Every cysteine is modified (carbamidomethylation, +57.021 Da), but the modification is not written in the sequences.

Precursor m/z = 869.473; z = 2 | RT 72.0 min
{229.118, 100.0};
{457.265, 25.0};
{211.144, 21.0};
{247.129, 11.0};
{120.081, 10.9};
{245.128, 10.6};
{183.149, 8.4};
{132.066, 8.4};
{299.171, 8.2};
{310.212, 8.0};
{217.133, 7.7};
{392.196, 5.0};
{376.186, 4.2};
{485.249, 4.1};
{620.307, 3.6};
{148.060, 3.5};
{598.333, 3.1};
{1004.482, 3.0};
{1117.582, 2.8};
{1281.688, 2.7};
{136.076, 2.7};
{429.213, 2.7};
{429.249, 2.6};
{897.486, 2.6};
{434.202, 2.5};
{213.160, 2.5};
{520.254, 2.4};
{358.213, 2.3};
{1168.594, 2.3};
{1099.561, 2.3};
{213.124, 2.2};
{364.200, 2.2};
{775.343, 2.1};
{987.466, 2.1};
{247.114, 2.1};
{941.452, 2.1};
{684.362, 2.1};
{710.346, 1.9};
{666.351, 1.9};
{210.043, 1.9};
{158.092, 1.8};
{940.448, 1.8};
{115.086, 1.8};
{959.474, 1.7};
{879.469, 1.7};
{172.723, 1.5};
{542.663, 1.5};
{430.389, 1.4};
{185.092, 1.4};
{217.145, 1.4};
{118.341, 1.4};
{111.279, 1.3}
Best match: NALWLESGSPLIPLVE [good]
Modified residues: none | Elemental formula: C81H128N18O24 | Explained intensity: 67% | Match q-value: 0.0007 | Protein: BnaC06g14990D protein (BnaC06g14990D, A0A078EZQ9) | Organism: Brassica napus | Observed mass: 1736.931 Da | Residues the ladder does not order: N1-L3, E6-L11, P13-L14
Explained peaks: y1 at 148.060, y2 at 247.129, y4 at 457.265, b3 at 299.171, b4 at 485.249, b5 at 598.333, b11 at 1168.594, b12 at 1281.688, y2-H2O at 229.118, b6-NH3 at 710.346, b9-H2O at 940.448, a2 at 158.092, int(PL-CO) at 183.149, int(SP) at 185.092, int(PL) at 211.144, int(LV) at 213.160, int(PLV) at 310.212, int(WLE) at 429.213, b9-H2O M+1 at 941.452

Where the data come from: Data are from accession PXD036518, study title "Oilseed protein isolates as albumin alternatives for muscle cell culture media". Experimental condition: organism: Brassica napus; material: rapeseed protein isolate; extract: alkaline extraction, acid precipitation, soluble at pH 7.2, ultrafiltration 3 kDa. Protease: trypsin. Instrument: Orbitrap Exploris 480; fragmentation: HCD.